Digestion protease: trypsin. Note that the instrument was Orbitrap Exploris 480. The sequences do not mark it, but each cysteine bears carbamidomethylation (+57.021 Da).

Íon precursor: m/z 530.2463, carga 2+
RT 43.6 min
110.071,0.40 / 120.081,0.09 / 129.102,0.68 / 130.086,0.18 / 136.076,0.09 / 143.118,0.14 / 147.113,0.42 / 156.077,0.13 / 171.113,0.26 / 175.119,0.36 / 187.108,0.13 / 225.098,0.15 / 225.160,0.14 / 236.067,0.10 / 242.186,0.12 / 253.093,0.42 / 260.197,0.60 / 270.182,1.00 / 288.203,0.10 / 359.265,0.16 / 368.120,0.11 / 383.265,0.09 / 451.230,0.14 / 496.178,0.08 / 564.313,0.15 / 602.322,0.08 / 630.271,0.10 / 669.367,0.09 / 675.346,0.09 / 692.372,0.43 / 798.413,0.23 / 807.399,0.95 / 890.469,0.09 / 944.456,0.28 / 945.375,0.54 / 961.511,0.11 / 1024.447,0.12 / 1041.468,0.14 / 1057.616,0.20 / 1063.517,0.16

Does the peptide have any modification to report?
No, there is none to report.

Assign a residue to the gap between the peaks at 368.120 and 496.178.
The match is glutamine (Q): gap 128.058, residue mass 128.059.

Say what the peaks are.
- 175.119: y1
- 451.230: y3
- 564.313: y4
- 692.372: y5
- 807.399: y6
- 944.456: y7
- 253.093: b2
- 368.120: b3
- 496.178: b4
- 675.346: y5-NH3
- 225.098: a2
- 110.071: Imm-H
- 120.081: Imm-F

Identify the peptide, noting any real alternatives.
- DHDQIFER (99%)

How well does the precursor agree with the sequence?
Calculation gives m/z 530.2463, hence an error of -0.1 ppm.

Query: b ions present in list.
b2, b3 and b4.

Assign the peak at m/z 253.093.
That's b2 at m/z 253.093, in other words the first 2 residues (DH), charge 1+.

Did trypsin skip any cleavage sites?
The peptide contains none.